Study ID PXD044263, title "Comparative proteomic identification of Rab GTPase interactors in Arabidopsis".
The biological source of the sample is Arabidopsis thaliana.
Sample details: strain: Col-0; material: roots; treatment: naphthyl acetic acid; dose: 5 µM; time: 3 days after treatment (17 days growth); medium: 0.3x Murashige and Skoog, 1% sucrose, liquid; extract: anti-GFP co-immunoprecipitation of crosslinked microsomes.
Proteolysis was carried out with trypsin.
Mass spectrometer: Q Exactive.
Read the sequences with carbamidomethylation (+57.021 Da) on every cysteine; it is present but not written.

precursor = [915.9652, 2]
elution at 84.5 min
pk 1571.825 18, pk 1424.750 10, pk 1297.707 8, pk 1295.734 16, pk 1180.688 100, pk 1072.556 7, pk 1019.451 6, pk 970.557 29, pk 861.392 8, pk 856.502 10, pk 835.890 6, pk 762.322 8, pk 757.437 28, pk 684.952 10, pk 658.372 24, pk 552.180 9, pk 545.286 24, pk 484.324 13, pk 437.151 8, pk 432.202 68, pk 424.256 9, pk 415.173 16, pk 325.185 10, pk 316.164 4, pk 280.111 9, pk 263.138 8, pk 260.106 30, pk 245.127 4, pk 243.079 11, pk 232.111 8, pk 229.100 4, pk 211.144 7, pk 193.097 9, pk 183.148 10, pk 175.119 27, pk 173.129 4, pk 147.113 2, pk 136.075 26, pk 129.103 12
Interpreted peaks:
| m/z | ion |
|---|---|
| 175.119 | y1 |
| 183.148 | PI-CO internal |
| 211.144 | PI internal |
| 232.111 | a2 |
| 260.106 | b2 |
| 325.185 | PIN internal |
| 415.173 | y3-NH3 |
| 424.256 | PINV internal |
| 432.202 | y3 |
| 437.151 | CFE internal |
| 545.286 | y4 |
| 552.180 | CFED internal |
| 658.372 | y5 |
| 757.437 | y6 |
| 856.502 | y7 |
| 861.392 | b7 |
| 970.557 | y8 |
| 1180.688 | y10 |
| 1295.734 | y11 |
| 1424.750 | y12 |
| 1571.825 | y13 |
Top candidate: VCFEDPINVVLLPCR
Reliability: 99%
Bond coverage: 11 of 14
Order taken from the database: V1-C2, P6-I7, P13-C14